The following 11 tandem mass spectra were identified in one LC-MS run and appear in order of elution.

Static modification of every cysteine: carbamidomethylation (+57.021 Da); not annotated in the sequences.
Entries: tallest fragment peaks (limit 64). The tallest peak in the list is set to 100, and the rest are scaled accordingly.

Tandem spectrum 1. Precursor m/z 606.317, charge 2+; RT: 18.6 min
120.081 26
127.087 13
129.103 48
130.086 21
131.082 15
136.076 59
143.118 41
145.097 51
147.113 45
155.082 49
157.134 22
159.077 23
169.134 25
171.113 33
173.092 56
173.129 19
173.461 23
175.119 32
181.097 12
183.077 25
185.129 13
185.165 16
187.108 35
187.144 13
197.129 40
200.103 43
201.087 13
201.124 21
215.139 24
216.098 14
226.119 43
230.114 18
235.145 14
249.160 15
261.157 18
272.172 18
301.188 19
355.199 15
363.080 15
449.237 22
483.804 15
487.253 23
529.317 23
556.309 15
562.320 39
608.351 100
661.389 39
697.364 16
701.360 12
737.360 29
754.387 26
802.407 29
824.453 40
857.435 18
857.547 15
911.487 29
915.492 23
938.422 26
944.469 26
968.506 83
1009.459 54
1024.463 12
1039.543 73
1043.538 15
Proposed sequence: ATAGSYVLNSTK
Posterior probability: 99%
Fragment ions:
y1 147.113
y4 449.237
y5 562.320
y6 661.389
y7 824.453
y8 911.487
y9 968.506
y10 1039.543
b2 173.092
y1-18 129.103
y1-17 130.086
b2-18 155.082
b3-18 226.119
a2 145.097
AGS internal 216.098
TAG internal 230.114
immonium Y 136.076

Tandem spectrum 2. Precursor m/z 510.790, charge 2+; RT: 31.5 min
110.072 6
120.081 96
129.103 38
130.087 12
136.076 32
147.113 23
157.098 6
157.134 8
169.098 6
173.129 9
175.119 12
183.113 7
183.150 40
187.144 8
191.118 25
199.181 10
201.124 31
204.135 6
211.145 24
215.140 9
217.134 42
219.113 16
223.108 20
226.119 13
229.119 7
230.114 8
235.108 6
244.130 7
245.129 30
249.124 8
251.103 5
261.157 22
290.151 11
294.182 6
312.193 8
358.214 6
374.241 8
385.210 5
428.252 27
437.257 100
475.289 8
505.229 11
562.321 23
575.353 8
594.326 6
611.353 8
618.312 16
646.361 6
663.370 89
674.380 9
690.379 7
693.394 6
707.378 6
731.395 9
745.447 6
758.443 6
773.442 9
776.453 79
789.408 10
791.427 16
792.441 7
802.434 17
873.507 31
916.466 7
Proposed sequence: FPLTSTLNK
Posterior probability: 99%
Fragment ions:
y1 147.113
y2 261.157
y3 374.241
y4 475.289
y5 562.321
y6 663.370
y7 776.453
y8 873.507
y8^2 437.257
b2 245.129
b3 358.214
y1-18 129.103
y1-17 130.087
y2-17 244.130
y7-18 758.443
y8-18^2 428.252
a2 217.134
PL-28 internal 183.150
LT-28 internal 187.144
PL internal 211.145
LT internal 215.140
PLT-18 internal 294.182
PLT internal 312.193
immonium F 120.081

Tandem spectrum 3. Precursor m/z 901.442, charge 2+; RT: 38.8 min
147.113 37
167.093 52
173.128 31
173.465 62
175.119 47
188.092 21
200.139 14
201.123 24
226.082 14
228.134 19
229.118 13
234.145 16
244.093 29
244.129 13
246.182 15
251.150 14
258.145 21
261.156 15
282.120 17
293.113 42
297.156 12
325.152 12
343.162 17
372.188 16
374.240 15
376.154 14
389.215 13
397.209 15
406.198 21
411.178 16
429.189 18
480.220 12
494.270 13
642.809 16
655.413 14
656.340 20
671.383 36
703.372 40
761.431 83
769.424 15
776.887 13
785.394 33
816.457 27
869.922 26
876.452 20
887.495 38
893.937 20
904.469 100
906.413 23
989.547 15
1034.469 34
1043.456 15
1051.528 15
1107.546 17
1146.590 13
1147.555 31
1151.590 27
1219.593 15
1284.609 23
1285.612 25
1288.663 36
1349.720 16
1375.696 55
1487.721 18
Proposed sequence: SLNPDECVAIGASVQGGK
Posterior probability: 99%
Fragment ions:
y1 147.113
y3 261.156
y4 389.215
y8 703.372
y9 816.457
y10 887.495
y12 1146.590
y15 1487.721
b2 201.123
y3-17 244.129
y4-17 372.188
b3-18 297.156
a2 173.128

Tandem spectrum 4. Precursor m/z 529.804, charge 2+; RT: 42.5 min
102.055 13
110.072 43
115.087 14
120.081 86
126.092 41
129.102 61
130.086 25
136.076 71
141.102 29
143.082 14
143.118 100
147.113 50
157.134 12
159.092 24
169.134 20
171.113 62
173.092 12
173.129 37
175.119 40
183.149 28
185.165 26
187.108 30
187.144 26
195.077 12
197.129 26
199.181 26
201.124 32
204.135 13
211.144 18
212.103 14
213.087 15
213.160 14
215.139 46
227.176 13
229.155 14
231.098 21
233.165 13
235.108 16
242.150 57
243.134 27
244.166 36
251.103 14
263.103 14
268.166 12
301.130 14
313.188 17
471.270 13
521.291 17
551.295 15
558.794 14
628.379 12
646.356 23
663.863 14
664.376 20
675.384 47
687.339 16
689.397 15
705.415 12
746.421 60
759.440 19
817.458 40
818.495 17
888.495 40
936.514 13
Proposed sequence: GLAAAGLNFPK
Posterior probability: 99%
Fragment ions:
y1 147.113
y2 244.166
y6 675.384
y7 746.421
y8 817.458
y9 888.495
b2 171.113
b3 242.150
b4 313.188
y1-18 129.102
y1-17 130.086
a2 143.118
precursor-17^2 521.291
immonium F 120.081

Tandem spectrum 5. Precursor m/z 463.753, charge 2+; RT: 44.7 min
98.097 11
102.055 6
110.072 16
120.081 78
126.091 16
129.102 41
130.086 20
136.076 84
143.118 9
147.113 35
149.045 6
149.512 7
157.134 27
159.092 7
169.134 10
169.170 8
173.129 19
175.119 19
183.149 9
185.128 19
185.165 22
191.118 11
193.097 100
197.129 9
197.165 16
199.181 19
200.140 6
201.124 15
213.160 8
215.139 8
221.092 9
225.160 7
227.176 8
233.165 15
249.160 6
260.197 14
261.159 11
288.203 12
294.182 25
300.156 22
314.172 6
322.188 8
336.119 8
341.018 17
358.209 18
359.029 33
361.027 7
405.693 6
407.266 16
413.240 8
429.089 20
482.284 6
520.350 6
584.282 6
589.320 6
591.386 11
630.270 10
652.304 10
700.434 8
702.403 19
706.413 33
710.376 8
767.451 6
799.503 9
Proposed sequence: GYDAILFK
Posterior probability: 99%
Fragment ions:
y1 147.113
y2 294.182
y3 407.266
y4 520.350
y5 591.386
y6 706.413
b2 221.092
b3 336.119
y1-18 129.102
y1-17 130.086
a2 193.097
DAI internal 300.156
DAIL internal 413.240
immonium F 120.081
immonium Y 136.076

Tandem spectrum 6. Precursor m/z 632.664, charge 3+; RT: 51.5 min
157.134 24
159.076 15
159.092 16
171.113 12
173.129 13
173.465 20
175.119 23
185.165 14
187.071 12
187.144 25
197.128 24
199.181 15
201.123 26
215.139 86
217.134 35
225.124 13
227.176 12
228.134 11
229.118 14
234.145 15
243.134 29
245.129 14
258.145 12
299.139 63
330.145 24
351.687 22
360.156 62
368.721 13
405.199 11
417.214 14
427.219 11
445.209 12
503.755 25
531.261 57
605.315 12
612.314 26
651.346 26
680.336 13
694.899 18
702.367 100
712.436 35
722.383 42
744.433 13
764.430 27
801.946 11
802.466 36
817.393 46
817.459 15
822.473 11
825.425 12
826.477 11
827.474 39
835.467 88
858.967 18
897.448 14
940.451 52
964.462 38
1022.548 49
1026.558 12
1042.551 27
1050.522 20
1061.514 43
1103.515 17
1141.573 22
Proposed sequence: IGLHTELAPFDPTVEEK
Posterior probability: 99%
Fragment ions:
y3 405.199
y5 605.315
y6 702.367
y6^2 351.687
y7 817.393
y8 964.462
y9 1061.514
y9^2 531.261
b2 171.113
b6 651.346
b7 764.430
b8 835.467
y2-18 258.145
b8-18 817.459
PFD internal 360.156
PTVE internal 427.219

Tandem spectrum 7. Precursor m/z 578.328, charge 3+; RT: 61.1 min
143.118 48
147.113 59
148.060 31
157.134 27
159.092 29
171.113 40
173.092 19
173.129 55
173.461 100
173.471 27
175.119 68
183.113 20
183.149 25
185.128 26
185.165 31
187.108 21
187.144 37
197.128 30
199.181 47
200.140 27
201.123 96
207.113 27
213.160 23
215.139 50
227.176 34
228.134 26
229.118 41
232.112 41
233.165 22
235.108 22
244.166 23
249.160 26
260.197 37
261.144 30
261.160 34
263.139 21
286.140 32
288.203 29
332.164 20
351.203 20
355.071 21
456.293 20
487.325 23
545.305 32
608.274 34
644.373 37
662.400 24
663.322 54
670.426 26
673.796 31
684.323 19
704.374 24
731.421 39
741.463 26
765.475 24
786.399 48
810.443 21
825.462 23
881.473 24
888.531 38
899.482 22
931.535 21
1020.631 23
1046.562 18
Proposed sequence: LGDLNEAGVVHNLLIR
Posterior probability: 90%
Fragment ions:
y1 175.119
y2 288.203
y6 765.475
y9 1020.631
y15^2 810.443
b2 171.113
b3 286.140
a2 143.118

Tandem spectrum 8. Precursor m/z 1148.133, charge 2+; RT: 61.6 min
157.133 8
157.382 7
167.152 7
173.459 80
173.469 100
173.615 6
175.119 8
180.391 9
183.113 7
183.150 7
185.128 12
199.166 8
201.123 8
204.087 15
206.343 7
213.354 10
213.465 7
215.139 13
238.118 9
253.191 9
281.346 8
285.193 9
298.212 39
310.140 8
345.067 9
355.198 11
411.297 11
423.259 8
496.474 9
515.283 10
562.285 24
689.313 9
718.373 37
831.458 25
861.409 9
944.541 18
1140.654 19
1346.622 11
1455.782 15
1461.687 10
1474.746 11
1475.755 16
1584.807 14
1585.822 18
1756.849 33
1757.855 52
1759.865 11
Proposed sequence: AILLTAQENNSPVILGVSEGAAK
Posterior probability: 90%
Fragment ions:
y6 562.285
y8 718.373
y9 831.458
y10 944.541
y12 1140.654
y15 1455.782
y16 1584.807
b2 185.128
b3 298.212
b4 411.297
y2-17 201.123
a2 157.133
y16 iso1 1585.822

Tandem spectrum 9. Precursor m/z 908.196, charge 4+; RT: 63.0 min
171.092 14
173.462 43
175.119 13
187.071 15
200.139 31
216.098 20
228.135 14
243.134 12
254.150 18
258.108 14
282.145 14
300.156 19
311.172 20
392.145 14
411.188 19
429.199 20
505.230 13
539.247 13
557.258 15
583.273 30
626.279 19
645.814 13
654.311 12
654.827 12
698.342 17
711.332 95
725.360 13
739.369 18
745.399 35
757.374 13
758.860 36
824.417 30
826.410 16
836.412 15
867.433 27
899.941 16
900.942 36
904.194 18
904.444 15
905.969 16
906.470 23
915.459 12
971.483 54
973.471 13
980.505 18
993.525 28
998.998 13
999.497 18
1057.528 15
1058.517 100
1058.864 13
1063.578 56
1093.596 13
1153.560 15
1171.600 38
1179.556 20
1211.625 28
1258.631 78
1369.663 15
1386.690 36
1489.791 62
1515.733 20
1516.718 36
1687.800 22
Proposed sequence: NINDHRPVFSQSLYELTVPEHCPTGYLVTDK
Posterior probability: 90%
Fragment ions:
y9 993.525
y10 1153.560
y11^2 645.814
y13 1516.718
y13^2 758.860
y16^2 915.459
y27^3 1058.517
b2 228.135
b11^2 654.827
b12^2 698.342
b14^2 836.412
b15^2 900.942
b18^2 1057.528
b21^3 826.410
y16-18^2 906.470
y17-17^2 971.483
b17-18^2 998.998
b17-17^2 999.497
a2 200.139

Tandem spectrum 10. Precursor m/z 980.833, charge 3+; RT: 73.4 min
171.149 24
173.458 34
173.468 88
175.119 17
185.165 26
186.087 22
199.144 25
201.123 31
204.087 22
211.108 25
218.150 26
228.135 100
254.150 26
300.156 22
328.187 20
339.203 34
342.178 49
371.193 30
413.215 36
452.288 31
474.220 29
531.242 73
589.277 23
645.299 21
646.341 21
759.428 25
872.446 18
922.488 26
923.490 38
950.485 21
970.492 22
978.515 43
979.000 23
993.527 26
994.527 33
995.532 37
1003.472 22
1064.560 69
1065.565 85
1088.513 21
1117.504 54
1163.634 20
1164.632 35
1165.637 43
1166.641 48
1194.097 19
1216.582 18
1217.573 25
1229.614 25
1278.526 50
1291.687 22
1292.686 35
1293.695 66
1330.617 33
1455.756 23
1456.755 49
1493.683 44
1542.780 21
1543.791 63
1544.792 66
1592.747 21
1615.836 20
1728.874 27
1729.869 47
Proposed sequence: VVISAPAGNDLPTIVYNVNEETIGPDDK
Posterior probability: 90%
Fragment ions:
y4 474.220
y5 531.242
y9 1003.472
y10 1117.504
y11 1216.582
y12 1330.617
y13 1493.683
y14 1592.747
b2 199.144
b5-18 452.288
a2 171.149

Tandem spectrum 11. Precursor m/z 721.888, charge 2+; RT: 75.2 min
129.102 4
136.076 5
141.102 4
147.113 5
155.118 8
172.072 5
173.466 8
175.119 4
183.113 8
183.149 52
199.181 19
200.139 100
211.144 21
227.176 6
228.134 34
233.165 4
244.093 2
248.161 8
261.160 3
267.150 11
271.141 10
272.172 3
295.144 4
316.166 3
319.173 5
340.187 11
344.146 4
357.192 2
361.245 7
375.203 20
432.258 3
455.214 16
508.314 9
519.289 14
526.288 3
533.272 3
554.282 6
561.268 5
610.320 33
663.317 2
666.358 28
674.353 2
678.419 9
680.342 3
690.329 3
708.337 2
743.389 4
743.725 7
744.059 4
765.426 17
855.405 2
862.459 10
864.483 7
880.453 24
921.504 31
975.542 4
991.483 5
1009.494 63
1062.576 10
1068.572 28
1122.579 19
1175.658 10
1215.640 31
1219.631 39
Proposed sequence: NIFFGGEGLFLTK
Posterior probability: 99%
Fragment ions:
y1 147.113
y2 248.161
y3 361.245
y4 508.314
y6 678.419
y8 864.483
y9 921.504
y10 1068.572
y11 1215.640
b2 228.134
b3 375.203
y1-18 129.102
b3-18 357.192
a2 200.139
GGE internal 244.093

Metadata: Benchmarking of proteomic stable isotope probing: peptides from E. coli grown with defined 13C enrichment (2%, 5%, 50%) were spiked into mouse fecal microbiome peptides at 10:1 or 100:1 ratios, in triplicate. The aim was to assess detection and atom% quantification of labeled peptides in a complex community background. Experimental condition: organism: mouse gut microbiome with Escherichia coli spike-in; material: feces peptides spiked with E. coli peptides; treatment: 13C-labeled E. coli peptide spike-in; dose: 2 atom% 13C. For digestion, trypsin was used. Which instrument and fragmentation? Orbitrap Fusion and HCD.